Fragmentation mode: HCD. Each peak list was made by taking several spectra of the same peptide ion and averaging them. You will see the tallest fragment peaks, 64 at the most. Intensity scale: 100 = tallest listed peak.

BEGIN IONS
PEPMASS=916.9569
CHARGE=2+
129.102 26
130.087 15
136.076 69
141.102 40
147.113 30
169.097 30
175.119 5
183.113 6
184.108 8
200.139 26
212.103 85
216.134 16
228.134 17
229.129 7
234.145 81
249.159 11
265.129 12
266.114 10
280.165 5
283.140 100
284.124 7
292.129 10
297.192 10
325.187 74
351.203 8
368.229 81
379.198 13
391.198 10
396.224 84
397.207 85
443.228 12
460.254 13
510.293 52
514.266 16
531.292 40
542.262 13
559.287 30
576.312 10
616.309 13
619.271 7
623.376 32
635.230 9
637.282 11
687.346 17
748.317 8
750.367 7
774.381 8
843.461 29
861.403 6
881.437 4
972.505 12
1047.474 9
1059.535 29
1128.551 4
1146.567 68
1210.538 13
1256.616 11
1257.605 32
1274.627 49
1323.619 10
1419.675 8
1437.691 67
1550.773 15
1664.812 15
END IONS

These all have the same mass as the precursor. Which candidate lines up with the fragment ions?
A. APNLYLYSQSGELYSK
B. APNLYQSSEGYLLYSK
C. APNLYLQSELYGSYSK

The answer is APNLYQSSEGYLLYSK, option B. Count of matched b and y ions: 14 for A, 24 for B and 12 for C.

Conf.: 0.99
Identified fragments:
147.113  y1
234.145  y2
397.207  y3
510.293  y4
623.376  y5
843.461  y7
972.505  y8
1059.535  y9
1146.567  y10
1274.627  y11
1437.691  y12
1550.773  y13
1664.812  y14
881.437  y15++
169.097  b2
283.140  b3
396.224  b4
559.287  b5
687.346  b6
774.381  b7
861.403  b8
1047.474  b10
1210.538  b11
1323.619  b12
129.102  y1-H2O
130.087  y1-NH3
216.134  y2-H2O
1128.551  y10-H2O
1256.616  y11-H2O
1257.605  y11-NH3
265.129  b3-H2O
266.114  b3-NH3
379.198  b4-NH3
542.262  b5-NH3
1419.675  b13-NH3
141.102  a2
368.229  a4
531.292  a5
184.108  internal PN-CO
200.139  internal NL-CO
212.103  internal PN
228.134  internal NL
292.129  internal YQ
325.187  internal PNL
391.198  internal NLY
616.309  internal PNLYQ
136.076  immonium Y